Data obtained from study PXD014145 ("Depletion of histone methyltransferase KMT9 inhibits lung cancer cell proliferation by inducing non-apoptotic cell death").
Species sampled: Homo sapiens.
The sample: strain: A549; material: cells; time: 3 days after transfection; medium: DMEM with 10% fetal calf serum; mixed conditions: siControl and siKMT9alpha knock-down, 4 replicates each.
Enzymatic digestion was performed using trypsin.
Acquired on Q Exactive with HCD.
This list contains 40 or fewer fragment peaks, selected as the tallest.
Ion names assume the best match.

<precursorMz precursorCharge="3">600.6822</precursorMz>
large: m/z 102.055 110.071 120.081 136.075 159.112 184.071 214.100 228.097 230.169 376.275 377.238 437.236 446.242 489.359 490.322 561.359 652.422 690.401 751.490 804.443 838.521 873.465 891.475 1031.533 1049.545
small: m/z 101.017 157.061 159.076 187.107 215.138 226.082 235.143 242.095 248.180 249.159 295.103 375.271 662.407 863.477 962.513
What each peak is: 376.28 y1 | 489.36 y2 | 652.42 y3 | 751.49 y4 | 838.52 y5 | 377.24 b1 | 490.32 b2 | 561.36 b3 | 690.40 b4 | 804.44 b5 | 891.48 b6 | 962.51 b7 | 1049.55 b8 | 873.47 b6-H2O | 1031.53 b8-H2O | 662.41 a4 | 863.48 a6 | 159.08 internal SA | 159.11 internal SV-CO | 187.11 internal SV | 102.06 Imm-E | 120.08 Imm-F | 136.08 Imm-Y | 230.17 intact tag
First choice: (+229.16)-FLAENSASVYIK(+229.16) (very high)
Molecular formula: C78[13C]8H136N16[15N]2O23
Monoisotopic mass: 1799.0235 Da
Explained intensity: 83%
Bonds covered: 11 of 11
Order not fixed by the main ion series: none